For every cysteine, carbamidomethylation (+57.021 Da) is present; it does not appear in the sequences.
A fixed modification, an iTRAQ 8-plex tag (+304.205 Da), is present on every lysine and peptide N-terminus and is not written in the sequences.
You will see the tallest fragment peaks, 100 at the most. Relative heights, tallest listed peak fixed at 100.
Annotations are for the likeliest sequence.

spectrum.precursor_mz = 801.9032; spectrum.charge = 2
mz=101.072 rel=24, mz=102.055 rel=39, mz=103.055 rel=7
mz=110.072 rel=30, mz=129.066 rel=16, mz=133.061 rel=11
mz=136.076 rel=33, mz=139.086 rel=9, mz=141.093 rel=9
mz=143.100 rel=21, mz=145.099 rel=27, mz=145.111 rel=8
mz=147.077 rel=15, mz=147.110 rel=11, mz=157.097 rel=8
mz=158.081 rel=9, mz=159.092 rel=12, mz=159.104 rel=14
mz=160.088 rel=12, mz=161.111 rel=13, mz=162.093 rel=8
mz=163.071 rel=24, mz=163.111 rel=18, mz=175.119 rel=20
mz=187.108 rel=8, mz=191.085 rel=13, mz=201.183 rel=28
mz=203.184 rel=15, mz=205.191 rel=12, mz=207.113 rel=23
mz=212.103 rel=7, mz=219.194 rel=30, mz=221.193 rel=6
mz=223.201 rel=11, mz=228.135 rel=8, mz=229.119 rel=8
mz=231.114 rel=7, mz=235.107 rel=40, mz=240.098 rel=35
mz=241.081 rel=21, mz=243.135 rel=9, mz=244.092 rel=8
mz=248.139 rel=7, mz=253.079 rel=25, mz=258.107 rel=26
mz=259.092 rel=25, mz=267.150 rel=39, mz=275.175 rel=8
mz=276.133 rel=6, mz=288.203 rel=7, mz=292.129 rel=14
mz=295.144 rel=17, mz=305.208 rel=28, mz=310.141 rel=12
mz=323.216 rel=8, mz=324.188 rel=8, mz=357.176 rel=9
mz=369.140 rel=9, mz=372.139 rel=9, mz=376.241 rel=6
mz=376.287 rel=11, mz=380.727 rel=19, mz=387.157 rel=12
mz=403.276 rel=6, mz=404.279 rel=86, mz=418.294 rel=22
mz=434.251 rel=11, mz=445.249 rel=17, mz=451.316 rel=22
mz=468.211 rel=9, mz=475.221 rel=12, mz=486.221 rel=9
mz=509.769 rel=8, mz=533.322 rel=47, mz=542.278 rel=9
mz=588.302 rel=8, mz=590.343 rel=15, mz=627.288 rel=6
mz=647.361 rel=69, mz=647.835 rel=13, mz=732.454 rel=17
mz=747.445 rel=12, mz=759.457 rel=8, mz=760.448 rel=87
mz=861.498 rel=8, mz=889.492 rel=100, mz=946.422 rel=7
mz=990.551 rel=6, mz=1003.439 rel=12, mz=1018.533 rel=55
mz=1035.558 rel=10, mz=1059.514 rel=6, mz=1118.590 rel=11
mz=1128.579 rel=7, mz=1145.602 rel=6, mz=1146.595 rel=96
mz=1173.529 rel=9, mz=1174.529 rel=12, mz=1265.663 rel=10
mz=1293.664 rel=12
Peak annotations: 889.492 = b6, 1146.595 = b8, 760.448 = b5, 404.279 = b1, 647.361 = b4, 1018.533 = b7, 533.322 = b2, 102.055 = immonium E, 101.072 = immonium Q, 163.071 = y2, 732.454 = a5, 590.343 = b3, 292.129 = y3-H2O, 1293.664 = b9, 310.141 = y3, 376.287 = a1, 1118.590 = a8, 1265.663 = a9, 357.176 = int EGGL, 244.092 = int EGG, 228.135 = int GGL, 861.498 = a6, 1128.579 = b8-H2O
Best hit: VEGGLEEQFFSG
How sure: 99%
Runners-up: none
PTMs: only the fixed ones
Molecular formula: C65[13C]7H107N16[15N]O24
Matched intensity: 42%
Cleavages seen: 10 of 11
Protein: 40S ribosomal protein S8 (C7M84_021832, A0A3R7Q994)
Position in protein: 158-169
Organism: Penaeus vannamei
Observed mass: 1601.792 Da
Residues the ladder does not order: S11-G12

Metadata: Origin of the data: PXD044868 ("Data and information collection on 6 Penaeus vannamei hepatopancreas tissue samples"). The specimen is from Penaeus vannamei. Experimental condition: material: hepatopancreas; treatment: white spot syndrome virus infection; time: 12 h post infection. Cleavage enzyme: trypsin. Mass spectrometer used: Q Exactive HF.